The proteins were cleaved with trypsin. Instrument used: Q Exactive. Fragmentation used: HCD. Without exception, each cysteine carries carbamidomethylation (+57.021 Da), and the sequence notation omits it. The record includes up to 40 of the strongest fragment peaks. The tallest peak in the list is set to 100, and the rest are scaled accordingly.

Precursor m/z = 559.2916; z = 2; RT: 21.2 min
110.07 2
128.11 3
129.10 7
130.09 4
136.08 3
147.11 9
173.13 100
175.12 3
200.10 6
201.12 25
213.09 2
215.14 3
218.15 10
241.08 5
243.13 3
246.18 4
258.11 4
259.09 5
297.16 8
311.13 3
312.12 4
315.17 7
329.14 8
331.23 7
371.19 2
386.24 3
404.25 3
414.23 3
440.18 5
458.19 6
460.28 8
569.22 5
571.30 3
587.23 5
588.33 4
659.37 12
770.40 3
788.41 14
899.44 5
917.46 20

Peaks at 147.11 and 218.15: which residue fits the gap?
Between the peaks lies a gap of 71.04, matching alanine (A), for which the residue mass is 71.04.

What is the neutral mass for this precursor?
(m/z − 1.00728) × 2 = 1116.569 Da.

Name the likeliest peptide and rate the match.
SLEEAQEIAK, probability 0.99

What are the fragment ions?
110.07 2 n/a
128.11 3 n/a
129.10 7 y1-H2O
130.09 4 y1-NH3
136.08 3 n/a
147.11 9 y1
173.13 100 a2
175.12 3 n/a
200.10 6 int. AQ
201.12 25 b2
213.09 2 n/a
215.14 3 int. LE-CO
218.15 10 y2
241.08 5 int. EE-H2O
243.13 3 int. LE
246.18 4 n/a
258.11 4 int. QE
259.09 5 int. EE
297.16 8 n/a
311.13 3 int. EAQ-H2O
312.12 4 n/a
315.17 7 n/a
329.14 8 int. EAQ
331.23 7 y3
371.19 2 int. QEI
386.24 3 n/a
404.25 3 n/a
414.23 3 n/a
440.18 5 n/a
458.19 6 int. EEAQ
460.28 8 y4
569.22 5 n/a
571.30 3 y5-NH3
587.23 5 n/a
588.33 4 n/a
659.37 12 y6
770.40 3 y7-H2O
788.41 14 y7
899.44 5 y8-H2O
917.46 20 y8